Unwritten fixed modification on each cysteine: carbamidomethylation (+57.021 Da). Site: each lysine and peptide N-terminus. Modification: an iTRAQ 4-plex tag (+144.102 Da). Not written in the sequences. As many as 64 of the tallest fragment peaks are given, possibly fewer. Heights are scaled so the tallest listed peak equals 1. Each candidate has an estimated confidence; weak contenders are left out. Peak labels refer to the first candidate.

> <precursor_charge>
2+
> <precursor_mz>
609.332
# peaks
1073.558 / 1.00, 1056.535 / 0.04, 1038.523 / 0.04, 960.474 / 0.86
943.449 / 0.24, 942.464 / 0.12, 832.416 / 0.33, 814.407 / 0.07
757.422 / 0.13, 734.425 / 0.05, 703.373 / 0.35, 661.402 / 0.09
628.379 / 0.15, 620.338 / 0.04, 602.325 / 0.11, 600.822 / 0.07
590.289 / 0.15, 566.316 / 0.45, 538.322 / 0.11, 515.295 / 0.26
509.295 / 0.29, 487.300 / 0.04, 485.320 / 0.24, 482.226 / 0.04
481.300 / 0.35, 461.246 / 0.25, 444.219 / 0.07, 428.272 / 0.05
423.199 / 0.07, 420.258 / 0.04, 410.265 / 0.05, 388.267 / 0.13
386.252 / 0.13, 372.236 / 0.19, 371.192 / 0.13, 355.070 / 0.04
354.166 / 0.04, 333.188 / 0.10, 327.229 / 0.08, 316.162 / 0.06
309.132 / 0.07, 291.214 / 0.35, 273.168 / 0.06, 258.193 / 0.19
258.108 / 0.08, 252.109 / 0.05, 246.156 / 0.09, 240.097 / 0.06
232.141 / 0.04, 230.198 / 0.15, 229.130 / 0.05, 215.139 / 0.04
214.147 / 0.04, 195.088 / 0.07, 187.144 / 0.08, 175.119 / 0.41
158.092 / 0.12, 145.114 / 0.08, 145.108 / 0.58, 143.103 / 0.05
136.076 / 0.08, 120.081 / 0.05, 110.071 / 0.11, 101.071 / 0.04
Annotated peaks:
175.119 → y1
246.156 → y2
333.188 → y3
461.246 → y4
590.289 → y5
703.373 → y6
832.416 → y7
960.474 → y8
258.193 → b1
386.252 → b2
515.295 → b3
628.379 → b4
757.422 → b5
158.092 → y1-NH3
229.130 → y2-NH3
316.162 → y3-NH3
444.219 → y4-NH3
814.407 → y7-H2O
942.464 → y8-H2O
943.449 → y8-NH3
230.198 → a1
487.300 → a3
600.822 → parent-NH3++
240.097 → internal QE-H2O
258.108 → internal QE
371.192 → internal QEL
101.071 → immonium Q
145.108 → tag ion
Putative peptide: IQELEQSAR
Certainty: 0.99
Lower-ranked matches: none
PTMs: only the fixed ones
Molecular formula: C48[13C]3H88N15[15N]O18
Explained intensity: 53%
Bonds covered: 8 of 8
Taxon: Mus musculus
Measured neutral mass: 1216.649 Da

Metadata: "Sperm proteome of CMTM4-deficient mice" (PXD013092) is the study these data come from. Sample from Mus musculus. The proteins had been digested by trypsin. Acquisition was done on Q Exactive.